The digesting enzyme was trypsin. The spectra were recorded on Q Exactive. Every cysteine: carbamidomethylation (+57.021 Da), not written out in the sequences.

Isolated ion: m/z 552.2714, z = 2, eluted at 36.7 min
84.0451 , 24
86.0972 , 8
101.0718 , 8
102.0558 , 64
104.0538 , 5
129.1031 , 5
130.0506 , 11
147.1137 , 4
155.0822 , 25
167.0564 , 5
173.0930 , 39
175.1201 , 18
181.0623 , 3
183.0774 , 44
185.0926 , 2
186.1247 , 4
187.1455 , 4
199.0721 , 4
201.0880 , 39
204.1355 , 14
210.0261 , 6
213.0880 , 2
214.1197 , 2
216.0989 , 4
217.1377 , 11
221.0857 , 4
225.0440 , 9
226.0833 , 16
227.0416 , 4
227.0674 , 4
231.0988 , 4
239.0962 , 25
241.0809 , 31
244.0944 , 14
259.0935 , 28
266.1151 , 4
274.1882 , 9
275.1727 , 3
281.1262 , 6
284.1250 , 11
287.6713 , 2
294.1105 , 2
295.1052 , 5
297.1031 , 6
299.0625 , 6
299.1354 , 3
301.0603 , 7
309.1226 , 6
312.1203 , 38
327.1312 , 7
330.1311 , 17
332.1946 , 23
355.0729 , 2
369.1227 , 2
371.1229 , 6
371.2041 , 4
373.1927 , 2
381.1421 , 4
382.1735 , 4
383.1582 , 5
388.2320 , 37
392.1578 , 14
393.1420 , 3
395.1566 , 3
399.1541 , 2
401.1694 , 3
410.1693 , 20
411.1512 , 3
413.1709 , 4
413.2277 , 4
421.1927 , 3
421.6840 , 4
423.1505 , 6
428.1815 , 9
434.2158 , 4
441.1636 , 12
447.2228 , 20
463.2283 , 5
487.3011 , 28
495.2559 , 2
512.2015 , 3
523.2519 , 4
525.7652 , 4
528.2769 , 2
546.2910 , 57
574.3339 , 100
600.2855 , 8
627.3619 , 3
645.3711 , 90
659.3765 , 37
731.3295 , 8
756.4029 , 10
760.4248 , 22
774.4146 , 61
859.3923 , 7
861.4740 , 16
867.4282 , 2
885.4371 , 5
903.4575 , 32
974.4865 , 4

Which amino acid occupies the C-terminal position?
Arginine [R].

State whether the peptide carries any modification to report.
Modifications to report: none.

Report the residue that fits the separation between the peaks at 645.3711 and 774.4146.
The residue mass of glutamate (E) is 129.0426, which matches the gap of 129.0435.

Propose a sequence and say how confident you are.
EAEEASVNVR, probability 0.99

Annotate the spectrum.
84.0451: immonium E-H2O; 102.0558: a1; 173.0930: a2; 175.1201: y1; 183.0774: b2-H2O; 186.1247: internal VN-CO; 201.0880: b2; 214.1197: internal VN; 231.0988: internal EE-CO; 241.0809: internal EE-H2O; 259.0935: internal EE; 274.1882: y2; 287.6713: y5^2; 312.1203: b3-H2O; 330.1311: b3; 371.2041: y3-NH3; 388.2320: y3; 401.1694: internal AEEA; 441.1636: b4-H2O; 487.3011: y4; 512.2015: b5-H2O; 574.3339: y5; 627.3619: y6-H2O; 645.3711: y6; 756.4029: y7-H2O; 774.4146: y7; 903.4575: y8; 974.4865: y9
Likely also present: ENTTIVDGAGK, 2+, precursor 552.78. Ions: 147.1137: y1; 204.1355: y2; 244.0944: b2; 275.1727: y3; 332.1946: y4; 447.2228: y5; 546.2910: y6; 659.3765: y7; 760.4248: y8; 861.4740: y9